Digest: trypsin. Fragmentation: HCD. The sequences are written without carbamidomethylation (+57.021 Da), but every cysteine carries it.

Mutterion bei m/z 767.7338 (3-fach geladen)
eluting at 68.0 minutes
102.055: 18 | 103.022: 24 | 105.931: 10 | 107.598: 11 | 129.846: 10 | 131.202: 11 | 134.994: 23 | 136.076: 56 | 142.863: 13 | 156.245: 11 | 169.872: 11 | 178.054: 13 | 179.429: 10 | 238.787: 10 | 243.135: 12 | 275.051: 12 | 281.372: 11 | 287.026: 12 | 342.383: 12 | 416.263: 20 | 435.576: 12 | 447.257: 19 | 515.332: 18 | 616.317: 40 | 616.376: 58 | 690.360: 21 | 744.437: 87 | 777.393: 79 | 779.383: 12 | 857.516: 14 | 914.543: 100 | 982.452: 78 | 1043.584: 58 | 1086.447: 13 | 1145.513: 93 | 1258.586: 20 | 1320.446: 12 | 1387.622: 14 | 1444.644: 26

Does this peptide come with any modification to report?
Yes, modified as follows: cyclisation to pyroglutamate on the N-terminus.

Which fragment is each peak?
y_3	416.263
y_4	515.332
y_5	616.376
y_6	744.437
y_7	857.516
y_8	914.543
y_9	1043.584
b_8	982.452
b_9	1145.513
b_10	1258.586
b_11	1387.622
b_12	1444.644
b_13++	779.383
int. IE	243.135
imm E	102.055
imm Y	136.076

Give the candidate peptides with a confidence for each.
[Gln->pyro-Glu]-QRVLDEEEYIEGLQTVIQR [99%]

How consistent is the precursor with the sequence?
A theoretical m/z of 767.7289 puts the error at +6.4 ppm.